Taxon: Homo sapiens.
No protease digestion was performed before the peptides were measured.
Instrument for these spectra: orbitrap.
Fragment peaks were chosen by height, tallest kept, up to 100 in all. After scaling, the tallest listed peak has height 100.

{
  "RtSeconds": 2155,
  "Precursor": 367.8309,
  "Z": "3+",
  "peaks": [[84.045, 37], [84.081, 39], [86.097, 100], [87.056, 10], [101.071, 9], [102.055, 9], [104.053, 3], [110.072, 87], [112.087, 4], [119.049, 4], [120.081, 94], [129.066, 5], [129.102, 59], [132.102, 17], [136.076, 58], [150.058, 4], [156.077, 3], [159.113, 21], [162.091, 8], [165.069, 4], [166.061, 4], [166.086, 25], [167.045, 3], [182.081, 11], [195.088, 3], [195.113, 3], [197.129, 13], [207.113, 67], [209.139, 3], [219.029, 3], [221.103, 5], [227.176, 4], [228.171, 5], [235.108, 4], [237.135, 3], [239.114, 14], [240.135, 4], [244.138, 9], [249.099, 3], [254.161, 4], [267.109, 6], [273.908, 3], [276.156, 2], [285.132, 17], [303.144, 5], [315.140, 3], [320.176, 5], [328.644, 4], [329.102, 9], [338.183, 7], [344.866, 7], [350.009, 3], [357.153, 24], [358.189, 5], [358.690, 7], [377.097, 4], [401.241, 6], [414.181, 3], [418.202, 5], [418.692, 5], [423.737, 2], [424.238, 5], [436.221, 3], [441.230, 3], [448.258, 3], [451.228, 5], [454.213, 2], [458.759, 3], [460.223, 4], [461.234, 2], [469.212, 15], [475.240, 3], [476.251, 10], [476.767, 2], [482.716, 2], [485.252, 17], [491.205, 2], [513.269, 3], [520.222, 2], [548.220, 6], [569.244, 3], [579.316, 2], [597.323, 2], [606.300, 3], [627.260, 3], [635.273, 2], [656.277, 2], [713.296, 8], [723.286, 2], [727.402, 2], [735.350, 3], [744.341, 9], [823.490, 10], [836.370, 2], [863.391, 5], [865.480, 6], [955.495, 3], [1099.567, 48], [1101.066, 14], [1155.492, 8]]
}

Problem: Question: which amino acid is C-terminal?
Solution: The residue is phenylalanine (F).

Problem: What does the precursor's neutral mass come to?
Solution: 1100.471 Da, the result of (m/z minus 1.00728) times 3.

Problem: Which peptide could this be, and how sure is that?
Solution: M[Oxidation]QIGSHEHF
Assignment confidence: high

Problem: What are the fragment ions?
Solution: 84.045 imm E-H2O; 86.097 imm L/I; 101.071 imm Q; 102.055 imm E; 104.053 imm M; 110.072 imm H; 120.081 imm F; 166.086 y1; 285.132 y2-H2O; 303.144 y2; 328.644 y5^2+; 357.153 y6^2+; 414.181 y3-H2O; 469.212 y8-NH3^2+; 569.244 y4; 606.300 b6-CH4SO; 656.277 y5; 713.296 y6